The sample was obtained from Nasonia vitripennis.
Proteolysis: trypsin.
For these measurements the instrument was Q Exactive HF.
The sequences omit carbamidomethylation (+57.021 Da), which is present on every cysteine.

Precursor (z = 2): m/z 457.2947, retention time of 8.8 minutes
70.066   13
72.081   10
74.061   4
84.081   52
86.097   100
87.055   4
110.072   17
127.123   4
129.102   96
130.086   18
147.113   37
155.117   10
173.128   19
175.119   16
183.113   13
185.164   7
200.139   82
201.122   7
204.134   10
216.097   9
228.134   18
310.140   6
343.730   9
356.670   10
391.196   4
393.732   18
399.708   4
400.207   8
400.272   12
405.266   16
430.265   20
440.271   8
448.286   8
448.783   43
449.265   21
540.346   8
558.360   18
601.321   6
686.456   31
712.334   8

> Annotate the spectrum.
{"y1": 147.113, "y4": 430.265, "y5": 558.360, "y6": 686.456, "y6++": 343.730, "y7++": 400.272, "b2": 228.134, "y1-H2O": 129.102, "y1-NH3": 130.086, "y5-H2O": 540.346, "a1": 87.055, "a2": 200.139, "precursor-H2O++": 448.286, "precursor-NH3++": 448.783, "imm P": 70.066, "imm V": 72.081, "imm K-NH3": 84.081, "imm L/I": 86.097}

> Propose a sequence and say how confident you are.
NIKKPSVK, probability 99%